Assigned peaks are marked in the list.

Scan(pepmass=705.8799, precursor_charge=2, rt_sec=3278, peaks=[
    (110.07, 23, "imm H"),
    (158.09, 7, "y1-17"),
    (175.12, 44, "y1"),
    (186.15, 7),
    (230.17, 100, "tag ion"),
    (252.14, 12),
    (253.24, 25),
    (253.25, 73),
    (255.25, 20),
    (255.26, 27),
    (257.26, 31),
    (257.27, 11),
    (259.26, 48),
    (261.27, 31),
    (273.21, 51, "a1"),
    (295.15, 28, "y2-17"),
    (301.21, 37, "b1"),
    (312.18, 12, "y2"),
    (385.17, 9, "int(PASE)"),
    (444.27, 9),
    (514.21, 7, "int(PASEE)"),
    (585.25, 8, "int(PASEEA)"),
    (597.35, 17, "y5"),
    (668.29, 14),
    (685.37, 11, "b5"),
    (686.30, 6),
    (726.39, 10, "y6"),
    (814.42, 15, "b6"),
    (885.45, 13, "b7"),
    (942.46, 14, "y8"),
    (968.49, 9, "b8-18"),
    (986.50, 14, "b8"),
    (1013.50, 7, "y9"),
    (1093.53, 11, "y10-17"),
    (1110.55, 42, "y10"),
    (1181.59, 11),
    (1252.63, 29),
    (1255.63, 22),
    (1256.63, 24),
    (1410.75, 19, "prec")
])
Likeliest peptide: (tmt)-APASEEATIHR
Estimated probability: 99%
Modified residues: a TMT 6/10/11-plex tag on the N-terminus | Chemical formula: C57[13C]4H100N17[15N]O20 | Calculated mass: 1409.7466 Da | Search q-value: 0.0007 | Protein match: Small ribosomal subunit protein uS10 (MGAL_10B003180, A0A8B6BRL7) | Residues: 25-35

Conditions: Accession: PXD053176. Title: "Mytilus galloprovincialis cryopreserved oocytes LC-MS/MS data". Sample source (organism): Mytilus galloprovincialis. The sample: material: oocytes; multiplexed conditions: seawater control, DMSO 1.5 M, ethylene glycol 1.5 M, each cryoprotectant with flash freezing or monitored slow freezing; fraction: 1. Proteolytic enzyme: trypsin. Instrument | LTQ Orbitrap Elite.